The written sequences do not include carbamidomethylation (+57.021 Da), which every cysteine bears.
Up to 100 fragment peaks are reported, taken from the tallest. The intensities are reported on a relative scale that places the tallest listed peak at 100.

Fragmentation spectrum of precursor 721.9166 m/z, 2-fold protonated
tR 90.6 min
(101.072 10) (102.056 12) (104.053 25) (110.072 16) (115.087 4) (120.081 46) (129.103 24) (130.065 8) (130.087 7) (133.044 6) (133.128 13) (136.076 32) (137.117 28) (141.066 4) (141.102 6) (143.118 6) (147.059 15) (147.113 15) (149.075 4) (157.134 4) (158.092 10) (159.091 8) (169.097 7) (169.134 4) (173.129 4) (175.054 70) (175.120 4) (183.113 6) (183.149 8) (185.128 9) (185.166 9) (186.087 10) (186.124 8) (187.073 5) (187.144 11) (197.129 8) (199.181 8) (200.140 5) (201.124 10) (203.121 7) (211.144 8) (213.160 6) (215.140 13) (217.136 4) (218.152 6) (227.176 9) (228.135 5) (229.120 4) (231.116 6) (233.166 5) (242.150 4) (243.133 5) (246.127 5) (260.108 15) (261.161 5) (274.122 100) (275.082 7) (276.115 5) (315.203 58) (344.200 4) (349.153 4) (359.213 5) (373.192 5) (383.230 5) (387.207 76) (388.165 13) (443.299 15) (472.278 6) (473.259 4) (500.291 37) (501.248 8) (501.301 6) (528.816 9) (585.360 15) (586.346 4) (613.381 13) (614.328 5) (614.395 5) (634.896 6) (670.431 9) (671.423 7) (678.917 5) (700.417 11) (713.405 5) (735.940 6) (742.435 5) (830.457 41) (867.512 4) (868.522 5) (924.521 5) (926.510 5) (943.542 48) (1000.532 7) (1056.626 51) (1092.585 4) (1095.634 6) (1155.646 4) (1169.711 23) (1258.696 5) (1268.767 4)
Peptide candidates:
  (carb)-MVILLCNLKPAK (99%)
Modifications: carbamylation on the N-terminus
Theoretical neutral mass: 1441.8149 Da
Share of listed intensity explained: 63%
Species: Homo sapiens
Precursor neutral mass: 1441.819 Da
Explained peaks: 147.113 (y(1)), 218.152 (y(2)), 315.203 (y(3)), 443.299 (y(4)), 670.431 (y(6)), 830.457 (y(7)), 943.542 (y(8)), 472.278 (y(8)++), 1056.626 (y(9)), 528.816 (y(9)++), 1169.711 (y(10)), 585.360 (y(10)++), 1268.767 (y(11)), 634.896 (y(11)++), 175.054 (b(1)), 274.122 (b(2)), 387.207 (b(3)), 500.291 (b(4)), 613.381 (b(5)), 1000.532 (b(8)), 129.103 (y(1)-H2O), 130.087 (y(1)-NH3), 200.140 (y(2)-H2O), 201.124 (y(2)-NH3), 926.510 (y(8)-NH3), 147.059 (a(1)), 246.127 (a(2)), 359.213 (a(3)), 713.405 (precursor-NH3++), 141.102 (internal PA-CO), 169.097 (internal PA), 185.166 (internal VI-CO), 199.181 (internal IL-CO), 213.160 (internal VI), 227.176 (internal IL), 228.135 (internal NL), 275.082 (internal CN), 388.165 (internal LCN), 501.248 (internal LLCN), 104.053 (M immonium), 133.044 (C(cam) immonium)

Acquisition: Taxonomy: Homo sapiens. enzyme=trypsin. These are HCD spectra.